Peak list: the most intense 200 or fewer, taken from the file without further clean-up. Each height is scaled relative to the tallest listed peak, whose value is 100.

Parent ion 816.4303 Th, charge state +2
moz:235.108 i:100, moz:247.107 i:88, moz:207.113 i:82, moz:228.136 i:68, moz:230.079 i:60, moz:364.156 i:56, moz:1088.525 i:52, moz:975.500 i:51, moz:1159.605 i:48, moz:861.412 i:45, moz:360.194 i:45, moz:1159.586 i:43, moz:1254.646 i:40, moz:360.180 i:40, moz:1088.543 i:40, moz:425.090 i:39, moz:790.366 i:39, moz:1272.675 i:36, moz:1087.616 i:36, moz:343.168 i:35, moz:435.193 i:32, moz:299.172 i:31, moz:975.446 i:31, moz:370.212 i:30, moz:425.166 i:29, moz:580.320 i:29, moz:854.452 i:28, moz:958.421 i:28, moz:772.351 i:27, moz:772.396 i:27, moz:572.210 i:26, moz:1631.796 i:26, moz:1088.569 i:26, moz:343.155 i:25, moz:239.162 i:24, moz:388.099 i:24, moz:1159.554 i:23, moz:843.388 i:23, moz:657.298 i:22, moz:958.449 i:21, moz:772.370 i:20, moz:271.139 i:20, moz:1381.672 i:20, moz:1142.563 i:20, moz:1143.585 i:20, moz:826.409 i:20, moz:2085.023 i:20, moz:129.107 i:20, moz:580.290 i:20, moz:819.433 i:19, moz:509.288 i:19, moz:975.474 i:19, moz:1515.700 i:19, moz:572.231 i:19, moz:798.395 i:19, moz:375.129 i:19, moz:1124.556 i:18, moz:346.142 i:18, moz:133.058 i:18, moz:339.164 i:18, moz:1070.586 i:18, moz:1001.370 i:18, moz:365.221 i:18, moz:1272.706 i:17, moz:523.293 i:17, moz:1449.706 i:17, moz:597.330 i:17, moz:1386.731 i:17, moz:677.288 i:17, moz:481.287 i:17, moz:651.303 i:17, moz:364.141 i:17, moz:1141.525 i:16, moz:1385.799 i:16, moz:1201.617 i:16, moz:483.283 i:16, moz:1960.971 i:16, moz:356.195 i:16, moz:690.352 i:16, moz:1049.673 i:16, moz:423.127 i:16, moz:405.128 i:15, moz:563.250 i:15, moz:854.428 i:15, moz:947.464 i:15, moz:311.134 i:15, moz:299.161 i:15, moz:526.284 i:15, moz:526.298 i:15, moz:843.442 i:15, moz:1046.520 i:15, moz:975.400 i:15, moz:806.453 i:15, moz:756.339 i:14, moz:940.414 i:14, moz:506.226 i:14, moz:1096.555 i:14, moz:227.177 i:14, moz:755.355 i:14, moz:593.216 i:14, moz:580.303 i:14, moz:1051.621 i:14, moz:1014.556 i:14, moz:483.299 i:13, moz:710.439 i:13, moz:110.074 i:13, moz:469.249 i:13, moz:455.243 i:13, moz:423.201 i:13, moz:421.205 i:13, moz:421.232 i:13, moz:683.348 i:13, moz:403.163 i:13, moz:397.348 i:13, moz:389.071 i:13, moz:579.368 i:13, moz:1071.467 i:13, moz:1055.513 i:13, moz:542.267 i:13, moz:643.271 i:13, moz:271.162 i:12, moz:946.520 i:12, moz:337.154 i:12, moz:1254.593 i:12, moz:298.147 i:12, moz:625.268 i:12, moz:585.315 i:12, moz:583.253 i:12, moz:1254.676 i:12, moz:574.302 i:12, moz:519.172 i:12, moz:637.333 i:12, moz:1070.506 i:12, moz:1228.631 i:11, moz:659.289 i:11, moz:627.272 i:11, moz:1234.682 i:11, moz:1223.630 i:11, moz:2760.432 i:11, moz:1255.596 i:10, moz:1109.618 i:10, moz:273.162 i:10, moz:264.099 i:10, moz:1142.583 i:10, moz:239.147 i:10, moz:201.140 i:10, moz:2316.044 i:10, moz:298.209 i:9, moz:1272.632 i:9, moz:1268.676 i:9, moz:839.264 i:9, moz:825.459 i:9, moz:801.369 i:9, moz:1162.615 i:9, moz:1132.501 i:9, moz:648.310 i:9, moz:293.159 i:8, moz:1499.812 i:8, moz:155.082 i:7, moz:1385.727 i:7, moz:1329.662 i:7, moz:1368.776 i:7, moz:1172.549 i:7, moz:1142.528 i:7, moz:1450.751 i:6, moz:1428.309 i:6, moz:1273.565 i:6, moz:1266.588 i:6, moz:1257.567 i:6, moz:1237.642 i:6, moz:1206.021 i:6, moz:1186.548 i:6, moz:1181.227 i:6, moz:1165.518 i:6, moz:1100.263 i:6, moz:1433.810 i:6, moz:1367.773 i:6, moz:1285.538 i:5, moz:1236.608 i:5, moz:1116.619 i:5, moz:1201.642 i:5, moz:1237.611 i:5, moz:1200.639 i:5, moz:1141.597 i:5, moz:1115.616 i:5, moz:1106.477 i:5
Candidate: SFEAQGGLANIAILNN, 99%
Modified residues: none; Error: +8.9 ppm; Intensity explained: 32%; Bonds covered: 13 of 15; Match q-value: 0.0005; From protein: HLA class II histocompatibility antigen, DP alpha 1 chain (HLA-DPA1, P20036); Observed mass: 1630.846 Da; Order taken from the database: S1-F2
Peaks accounted for:
235.108 b2
247.107 y2
207.113 a2
228.136 int(GGL)
230.079 y2-NH3
364.156 b3
861.412 b9
360.194 y3
1159.586 b12
1254.646 b13-H2O
1088.543 b11
790.366 b8
1272.675 b13
435.193 b4
299.172 int(LAN)
975.446 b10
370.212 int(ANIA)
958.421 b10-NH3
343.155 y3-NH3
843.388 b9-H2O
772.370 b8-H2O
1142.563 b12-NH3
346.142 b3-H2O
677.288 b7
356.195 int(QGGL)
563.250 b5
947.464 a10
659.289 b7-H2O
825.459 y8-NH3
1499.812 b15
1385.727 b14

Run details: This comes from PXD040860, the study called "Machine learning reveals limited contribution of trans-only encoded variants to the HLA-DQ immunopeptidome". Biological source: Homo sapiens. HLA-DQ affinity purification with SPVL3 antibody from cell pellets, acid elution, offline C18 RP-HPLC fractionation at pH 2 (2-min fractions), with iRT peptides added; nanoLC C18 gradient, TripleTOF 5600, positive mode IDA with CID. Sample conditions: run type: fraction series; strain: IHW09090; material: HLA-homozygous B lymphoblastoid cells; medium: RPMI with 15% fetal bovine serum and sodium pyruvate; extract: HLA-DQ-bound peptides (SPVL3 antibody affinity eluate); fraction: RP-HPLC fraction 24. The spectra come from peptides that were not subjected to protease digestion. Instrument: TripleTOF 5600.